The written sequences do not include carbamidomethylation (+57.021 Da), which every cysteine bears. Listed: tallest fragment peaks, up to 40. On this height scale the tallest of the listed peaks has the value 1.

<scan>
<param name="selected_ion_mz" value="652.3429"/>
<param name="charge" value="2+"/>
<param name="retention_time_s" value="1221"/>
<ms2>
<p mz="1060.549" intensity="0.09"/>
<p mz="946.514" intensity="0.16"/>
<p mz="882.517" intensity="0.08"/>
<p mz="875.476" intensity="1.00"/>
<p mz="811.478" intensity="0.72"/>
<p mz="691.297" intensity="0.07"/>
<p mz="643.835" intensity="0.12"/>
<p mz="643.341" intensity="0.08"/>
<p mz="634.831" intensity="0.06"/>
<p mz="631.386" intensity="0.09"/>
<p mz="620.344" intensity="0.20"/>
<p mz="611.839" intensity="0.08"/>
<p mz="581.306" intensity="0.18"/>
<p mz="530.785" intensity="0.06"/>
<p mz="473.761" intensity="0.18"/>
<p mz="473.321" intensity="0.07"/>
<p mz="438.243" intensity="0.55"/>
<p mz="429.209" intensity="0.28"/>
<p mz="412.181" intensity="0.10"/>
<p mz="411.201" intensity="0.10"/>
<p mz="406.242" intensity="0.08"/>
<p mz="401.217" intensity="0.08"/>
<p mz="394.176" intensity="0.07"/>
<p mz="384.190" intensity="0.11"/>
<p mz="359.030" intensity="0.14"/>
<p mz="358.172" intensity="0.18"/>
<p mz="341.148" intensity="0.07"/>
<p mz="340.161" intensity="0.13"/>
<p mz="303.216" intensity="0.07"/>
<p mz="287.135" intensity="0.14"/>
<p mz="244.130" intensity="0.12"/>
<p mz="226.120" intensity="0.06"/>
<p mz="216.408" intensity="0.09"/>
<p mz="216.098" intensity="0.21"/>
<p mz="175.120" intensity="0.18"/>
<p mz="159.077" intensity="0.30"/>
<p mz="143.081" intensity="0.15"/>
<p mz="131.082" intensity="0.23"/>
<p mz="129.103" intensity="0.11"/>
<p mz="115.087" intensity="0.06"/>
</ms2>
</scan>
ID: AATNAPM(+15.99)SAAVKR (firm)
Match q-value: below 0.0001
Organism: Ectocarpus siliculosus
Neutral mass: 1302.671 Da
Fragment annotation: a2 115.09, internal SA-CO 131.08, b2 143.08, internal SA 159.08, y1 175.12, internal TN 216.10, b3-H2O 226.12, b3 244.13, internal ATN 287.14, y2 303.22, b4-H2O 340.16, b4-NH3 341.15, b4 358.17, internal TNAP 384.19, a5 401.22, y8-CH4SO^2 406.24, b5-H2O 411.20, b5-NH3 412.18, b5 429.21, y8^2 438.24, y4 473.32, y9^2 473.76, y10^2 530.79, y11^2 581.31, parent-CH4SO^2 620.34, y6 631.39, parent-H2O^2 643.34, parent-NH3^2 643.84, y8-CH4SO 811.48, y8 875.48, y9-CH4SO 882.52, y9 946.51, y10 1060.55

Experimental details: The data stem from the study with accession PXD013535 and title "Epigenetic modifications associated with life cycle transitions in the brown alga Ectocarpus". Sampled organism(s): Ectocarpus siliculosus. The digesting enzyme was trypsin. The instrument was Q Exactive HF-X, and the fragmentation method was HCD.